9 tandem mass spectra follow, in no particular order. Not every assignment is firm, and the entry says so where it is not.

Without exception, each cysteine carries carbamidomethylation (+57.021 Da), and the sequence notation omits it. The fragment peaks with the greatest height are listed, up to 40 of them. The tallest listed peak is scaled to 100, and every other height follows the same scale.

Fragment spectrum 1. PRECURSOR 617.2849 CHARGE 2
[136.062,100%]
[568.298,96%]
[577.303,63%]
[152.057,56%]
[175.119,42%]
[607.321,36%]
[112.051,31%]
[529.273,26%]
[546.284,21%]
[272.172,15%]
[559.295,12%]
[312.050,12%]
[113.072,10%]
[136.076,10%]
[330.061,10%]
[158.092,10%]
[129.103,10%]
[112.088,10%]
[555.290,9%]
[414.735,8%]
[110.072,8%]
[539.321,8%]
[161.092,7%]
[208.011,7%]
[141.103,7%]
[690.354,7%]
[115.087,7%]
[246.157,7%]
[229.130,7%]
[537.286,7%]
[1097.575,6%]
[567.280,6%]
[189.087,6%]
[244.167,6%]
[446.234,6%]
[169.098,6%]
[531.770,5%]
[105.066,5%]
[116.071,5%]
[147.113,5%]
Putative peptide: TSTRT(+79.97)PTYAR
Confidence: 0.99
Calculated mass: 1232.5551 Da; Error: +0.1 ppm
Ion assignments: 112.088 Imm-R-NH3, 136.076 Imm-Y, 158.092 y1-NH3, 161.092 a2, 175.119 y1, 189.087 b2, 229.130 y2-NH3, 246.157 y2, 446.234 b4, 529.273 b5-H3PO4, 568.298 prec-H3PO4++, 607.321 y5, 690.354 y6-H3PO4

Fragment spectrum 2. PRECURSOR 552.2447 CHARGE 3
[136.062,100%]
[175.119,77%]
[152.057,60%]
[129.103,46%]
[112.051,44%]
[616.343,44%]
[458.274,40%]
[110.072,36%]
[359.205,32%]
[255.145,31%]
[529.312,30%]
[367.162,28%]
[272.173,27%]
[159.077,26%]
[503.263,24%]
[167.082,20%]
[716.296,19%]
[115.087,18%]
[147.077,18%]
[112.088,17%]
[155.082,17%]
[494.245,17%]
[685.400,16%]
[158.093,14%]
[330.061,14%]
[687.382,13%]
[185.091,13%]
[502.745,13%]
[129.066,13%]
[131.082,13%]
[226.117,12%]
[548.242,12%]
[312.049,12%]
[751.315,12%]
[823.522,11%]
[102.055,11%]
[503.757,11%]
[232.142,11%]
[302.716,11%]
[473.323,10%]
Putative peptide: SS(+79.97)SNRSDPGASAVSPR
Confidence: 0.30
Other candidates: S(+79.97)SSNRSDPGASAVSPR 0.25; SSSNRS(+79.97)DPGASAVSPR 0.25; SSS(+79.97)NRSDPGASAVSPR 0.15
These differ only in where the modification sits.
Ion assignments (best match): 112.088 Imm-R-NH3, 158.093 y1-NH3, 175.119 y1, 255.145 y2-NH3, 272.173 y2, 359.205 y3, 458.274 y4, 529.312 y5, 616.343 y6, 687.382 y7, 716.296 b7-H3PO4

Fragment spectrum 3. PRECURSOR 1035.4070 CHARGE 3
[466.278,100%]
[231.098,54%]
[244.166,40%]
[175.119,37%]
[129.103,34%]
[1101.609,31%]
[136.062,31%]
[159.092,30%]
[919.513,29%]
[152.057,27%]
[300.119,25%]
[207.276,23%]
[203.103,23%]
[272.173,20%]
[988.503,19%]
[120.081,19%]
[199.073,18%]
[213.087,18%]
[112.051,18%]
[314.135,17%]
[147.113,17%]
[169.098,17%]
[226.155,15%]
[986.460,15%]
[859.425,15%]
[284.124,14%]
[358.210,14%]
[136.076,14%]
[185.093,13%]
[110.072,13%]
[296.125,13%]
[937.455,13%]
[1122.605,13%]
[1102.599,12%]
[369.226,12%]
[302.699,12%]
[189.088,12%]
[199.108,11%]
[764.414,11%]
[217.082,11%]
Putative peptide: DTT(+79.97)WDGGLRDADAESDSEDEDDTGLNPK
Confidence: 0.20
Other candidates: DTTWDGGLRDADAESDS(+79.97)EDEDDTGLNPK 0.15; DTTWDGGLRDADAES(+79.97)DSEDEDDTGLNPK 0.15
These differ only in where the modification sits.
Ion assignments (best match): 129.103 y1-H2O, 147.113 y1, 159.092 Imm-W, 189.088 a2, 199.073 b2-H2O, 217.082 b2, 226.155 y2-H2O, 244.166 y2, 300.119 b3-H3PO4, 358.210 y3, 859.425 y8

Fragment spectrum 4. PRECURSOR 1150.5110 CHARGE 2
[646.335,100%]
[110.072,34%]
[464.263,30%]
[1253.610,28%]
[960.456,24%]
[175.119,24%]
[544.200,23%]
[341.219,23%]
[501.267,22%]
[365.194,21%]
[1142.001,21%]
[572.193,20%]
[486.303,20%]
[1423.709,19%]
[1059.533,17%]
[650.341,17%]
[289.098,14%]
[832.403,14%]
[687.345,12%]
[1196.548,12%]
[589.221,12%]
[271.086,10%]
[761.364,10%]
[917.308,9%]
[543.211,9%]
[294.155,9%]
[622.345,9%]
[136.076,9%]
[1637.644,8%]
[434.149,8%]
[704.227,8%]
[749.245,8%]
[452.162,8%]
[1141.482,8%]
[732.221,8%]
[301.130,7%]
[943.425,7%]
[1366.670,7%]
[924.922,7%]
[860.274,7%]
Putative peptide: QCYHCQGLGHVQADCPTLR
Confidence: 0.99
Calculated mass: 2299.0045 Da; Error: +1.3 ppm; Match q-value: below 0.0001
Ion assignments: 110.072 Imm-H, 136.076 Imm-Y, 175.119 y1, 271.086 b2-H2O, 289.098 b2, 294.155 internal GHV, 301.130 internal YH, 365.194 internal HVQ, 434.149 b3-H2O, 452.162 b3, 486.303 y4, 544.200 b9-NH3++, 572.193 b4-NH3, 589.221 b4, 646.335 y5, 732.221 b5-NH3, 749.245 b5, 761.364 y6, 832.403 y7, 860.274 b6-NH3, 917.308 b7-NH3, 924.922 y16++, 943.425 y8-NH3, 960.456 y8, 1059.533 y9, 1142.001 prec-NH3++, 1253.610 y11, 1366.670 y12, 1423.709 y13, 1637.644 b14-NH3

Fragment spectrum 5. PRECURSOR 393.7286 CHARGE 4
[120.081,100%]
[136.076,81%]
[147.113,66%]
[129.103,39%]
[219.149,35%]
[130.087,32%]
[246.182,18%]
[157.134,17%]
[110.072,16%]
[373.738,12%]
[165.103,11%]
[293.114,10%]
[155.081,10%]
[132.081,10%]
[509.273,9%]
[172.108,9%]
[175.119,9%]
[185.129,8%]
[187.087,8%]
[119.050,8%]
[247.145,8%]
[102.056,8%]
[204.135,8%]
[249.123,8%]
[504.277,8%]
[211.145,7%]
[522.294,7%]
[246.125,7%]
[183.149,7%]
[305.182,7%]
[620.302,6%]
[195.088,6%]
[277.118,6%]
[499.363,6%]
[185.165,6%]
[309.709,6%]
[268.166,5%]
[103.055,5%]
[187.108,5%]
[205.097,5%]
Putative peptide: LAGHKLPGLYEFVK
Confidence: 0.90
Calculated mass: 1570.8871 Da; Error: -1.2 ppm; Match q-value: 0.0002
Ion assignments: 102.056 Imm-E, 110.072 Imm-H, 120.081 Imm-F, 129.103 y1-H2O, 130.087 y1-NH3, 136.076 Imm-Y, 147.113 y1, 155.081 internal PG, 157.134 a2, 183.149 internal LP-CO, 185.129 b2, 195.088 internal GH, 211.145 internal LP, 219.149 internal FV-CO, 246.182 y2, 247.145 internal FV, 249.123 internal EF-CO, 268.166 internal LPG, 277.118 internal EF, 293.114 internal YE, 504.277 y4-H2O, 522.294 y4

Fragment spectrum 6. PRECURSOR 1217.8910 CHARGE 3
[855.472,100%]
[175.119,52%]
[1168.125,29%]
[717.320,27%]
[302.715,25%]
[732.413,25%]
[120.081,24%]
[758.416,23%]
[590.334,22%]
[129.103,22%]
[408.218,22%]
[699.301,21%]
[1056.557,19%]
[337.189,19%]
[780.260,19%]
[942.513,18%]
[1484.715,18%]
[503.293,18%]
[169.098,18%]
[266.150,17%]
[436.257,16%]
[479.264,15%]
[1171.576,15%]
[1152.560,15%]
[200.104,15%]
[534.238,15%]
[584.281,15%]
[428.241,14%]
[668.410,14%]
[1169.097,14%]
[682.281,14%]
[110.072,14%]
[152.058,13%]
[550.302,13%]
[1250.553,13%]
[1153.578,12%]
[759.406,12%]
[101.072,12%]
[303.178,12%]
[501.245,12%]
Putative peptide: QRTDTDPFGPDDS(+79.97)LTGSAILGGAQDNSPPASSLQR
Confidence: 0.30
Other candidates: QRTDTDPFGPDDSLTGS(+79.97)AILGGAQDNSPPASSLQR 0.30; QRTDTDPFGPDDSLT(+79.97)GSAILGGAQDNSPPASSLQR 0.15; QRTDT(+79.97)DPFGPDDSLTGSAILGGAQDNSPPASSLQR 0.15
These differ only in where the modification sits.
Ion assignments (best match): 101.072 a1, 120.081 Imm-F, 169.098 internal PA, 175.119 y1, 200.104 internal AQ, 266.150 internal PPA, 303.178 y2, 428.241 y8++, 501.245 b4, 503.293 y4, 584.281 b5-H2O, 590.334 y5, 699.301 b6-H2O, 717.320 b6, 758.416 y7, 855.472 y8, 942.513 y9, 1056.557 y10, 1153.578 y11-H2O, 1171.576 y11, 1484.715 y15

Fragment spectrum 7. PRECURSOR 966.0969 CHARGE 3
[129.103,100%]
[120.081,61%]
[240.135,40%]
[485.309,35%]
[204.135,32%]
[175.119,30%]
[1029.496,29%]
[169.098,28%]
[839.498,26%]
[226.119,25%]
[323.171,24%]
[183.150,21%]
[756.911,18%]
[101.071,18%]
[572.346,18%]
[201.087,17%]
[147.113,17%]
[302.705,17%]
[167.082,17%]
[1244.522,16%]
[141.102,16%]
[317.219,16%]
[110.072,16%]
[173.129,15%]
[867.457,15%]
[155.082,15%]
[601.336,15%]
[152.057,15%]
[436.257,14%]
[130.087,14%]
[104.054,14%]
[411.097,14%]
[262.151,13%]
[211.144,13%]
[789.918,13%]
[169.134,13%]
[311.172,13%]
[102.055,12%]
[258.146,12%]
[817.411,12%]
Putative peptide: EKAEEQS(+79.97)EEEDPFADDKGPISPALGK
Confidence: 0.90
Calculated mass: 2895.2699 Da; Error: -0.4 ppm; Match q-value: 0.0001
Ion assignments: 101.071 Imm-Q, 102.055 a1, 120.081 Imm-F, 129.103 y1-H2O, 130.087 y1-NH3, 147.113 y1, 204.135 y2, 240.135 b2-H2O, 258.146 b2, 311.172 b3-H2O, 317.219 y3, 485.309 y5, 572.346 y6, 756.911 y15++, 839.498 y9

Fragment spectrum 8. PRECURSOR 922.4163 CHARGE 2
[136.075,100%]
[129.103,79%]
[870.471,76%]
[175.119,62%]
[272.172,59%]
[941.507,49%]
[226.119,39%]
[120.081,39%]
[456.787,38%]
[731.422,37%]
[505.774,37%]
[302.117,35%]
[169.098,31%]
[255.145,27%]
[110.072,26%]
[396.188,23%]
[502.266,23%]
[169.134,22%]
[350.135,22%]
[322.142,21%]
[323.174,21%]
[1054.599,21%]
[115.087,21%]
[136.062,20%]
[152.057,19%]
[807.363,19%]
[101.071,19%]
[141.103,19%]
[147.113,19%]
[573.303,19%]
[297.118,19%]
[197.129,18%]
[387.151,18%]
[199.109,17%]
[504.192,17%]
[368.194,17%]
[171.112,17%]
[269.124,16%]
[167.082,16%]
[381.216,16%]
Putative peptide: TMS(+79.97)MASTIAPSIAPTER
Confidence: 0.45
Other candidates: T(+79.97)MSMASTIAPSIAPTER 0.25; TMSMAS(+79.97)TIAPSIAPTER 0.25
These differ only in where the modification sits.
Ion assignments (best match): 175.119 y1, 302.117 b3-H3PO4, 502.266 y4, 504.192 b5-H3PO4, 573.303 y5, 870.471 y8, 941.507 y9, 1054.599 y10

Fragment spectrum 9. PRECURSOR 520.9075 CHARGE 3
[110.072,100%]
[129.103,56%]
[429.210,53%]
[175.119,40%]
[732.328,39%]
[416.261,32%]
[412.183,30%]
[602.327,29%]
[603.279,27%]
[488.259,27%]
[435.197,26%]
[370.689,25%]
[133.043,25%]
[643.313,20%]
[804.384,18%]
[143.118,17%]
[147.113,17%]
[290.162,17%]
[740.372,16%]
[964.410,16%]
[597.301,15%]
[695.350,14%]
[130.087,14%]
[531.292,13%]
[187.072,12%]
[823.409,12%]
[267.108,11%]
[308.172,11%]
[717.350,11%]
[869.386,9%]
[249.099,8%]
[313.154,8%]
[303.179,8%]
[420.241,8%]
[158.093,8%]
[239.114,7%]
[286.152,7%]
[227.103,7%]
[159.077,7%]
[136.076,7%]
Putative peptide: KADNPACSDADLQR
Confidence: 0.99
Calculated mass: 1559.6998 Da; Error: +0.5 ppm; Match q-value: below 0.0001
Ion assignments: 133.043 Imm-C(cam), 158.093 y1-NH3, 175.119 y1, 286.152 y2-NH3, 303.179 y2, 412.183 b4-NH3, 416.261 y3, 429.210 b4, 531.292 y4, 597.301 b6, 602.327 y5, 717.350 y6, 804.384 y7, 964.410 y8

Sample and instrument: The sample material stems from Neurospora crassa. Proteolysis was carried out with trypsin. Source instrument: Q Exactive.